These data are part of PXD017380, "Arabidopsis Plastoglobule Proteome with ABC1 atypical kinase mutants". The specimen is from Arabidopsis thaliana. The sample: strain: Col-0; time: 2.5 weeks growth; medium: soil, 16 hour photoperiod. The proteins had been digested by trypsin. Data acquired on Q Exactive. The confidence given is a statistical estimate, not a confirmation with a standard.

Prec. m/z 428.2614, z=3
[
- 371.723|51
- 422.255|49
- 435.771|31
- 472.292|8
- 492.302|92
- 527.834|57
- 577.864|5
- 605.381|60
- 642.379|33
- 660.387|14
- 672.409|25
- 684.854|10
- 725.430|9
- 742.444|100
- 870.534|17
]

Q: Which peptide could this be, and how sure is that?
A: EVALKHLAFVR
Confidence: confident

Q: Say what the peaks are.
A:
742.444 → y(6)
492.302 → y(4)
605.381 → y(5)
527.834 → y(9)++
371.723 → y(6)++
422.255 → p-H2O+++
435.771 → y(7)++
870.534 → y(7)
660.387 → b(6)-H2O

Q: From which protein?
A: REF/SRPP-like protein At1g67360 (At1g67360, Q9FYF7), residues 10 to 20 (other genes whose proteins hold it: 3).